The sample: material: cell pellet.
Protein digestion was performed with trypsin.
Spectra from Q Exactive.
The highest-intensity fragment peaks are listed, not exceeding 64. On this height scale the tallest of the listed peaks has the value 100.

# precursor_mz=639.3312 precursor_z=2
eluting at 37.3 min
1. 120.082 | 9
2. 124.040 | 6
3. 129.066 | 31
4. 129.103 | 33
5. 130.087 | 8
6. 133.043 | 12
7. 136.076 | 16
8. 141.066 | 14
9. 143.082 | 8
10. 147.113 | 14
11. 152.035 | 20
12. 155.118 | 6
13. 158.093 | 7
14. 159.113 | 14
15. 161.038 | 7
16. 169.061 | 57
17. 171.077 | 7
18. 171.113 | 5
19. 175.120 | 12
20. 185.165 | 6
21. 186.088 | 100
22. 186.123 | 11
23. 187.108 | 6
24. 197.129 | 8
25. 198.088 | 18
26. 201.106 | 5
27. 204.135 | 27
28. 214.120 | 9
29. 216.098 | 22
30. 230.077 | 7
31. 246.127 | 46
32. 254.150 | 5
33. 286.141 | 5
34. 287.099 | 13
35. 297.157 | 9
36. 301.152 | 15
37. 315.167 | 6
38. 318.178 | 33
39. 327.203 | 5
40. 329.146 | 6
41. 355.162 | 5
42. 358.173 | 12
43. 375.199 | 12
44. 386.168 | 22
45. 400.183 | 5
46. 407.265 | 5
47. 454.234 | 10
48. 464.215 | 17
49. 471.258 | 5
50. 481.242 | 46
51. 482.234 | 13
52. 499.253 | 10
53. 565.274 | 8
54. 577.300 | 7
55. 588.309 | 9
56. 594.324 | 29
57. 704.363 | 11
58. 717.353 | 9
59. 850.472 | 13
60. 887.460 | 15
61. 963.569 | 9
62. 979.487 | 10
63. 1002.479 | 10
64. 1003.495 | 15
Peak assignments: 147.113 y1 +K, 204.135 y2 +G, 318.178 y3 +N, 481.242 y4 +Y, 594.324 y5 +I, 979.487 y9, 186.088 b2 +GQ, 129.103 y1-H2O, 130.087 y1-NH3, 186.123 y2-H2O, 187.108 y2-NH3, 301.152 y3-NH3, 464.215 y4-NH3, 577.300 y5-NH3, 169.061 b2-NH3, 158.093 a2, 171.113 LG internal, 214.120 NV internal, 230.077 DN internal, 286.141 LGD internal, 287.099 GDN internal, 327.203 NVI internal, 329.146 DNV internal, 386.168 GDNV internal, 400.183 LGDN internal, 136.076 Y immonium
Assignment: GQLGDNVIYNGK
Chance of being right: 0.99
Elemental formula: C55H88N16O19
Explained intensity: 54%
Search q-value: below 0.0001
Measured neutral mass: 1276.648 Da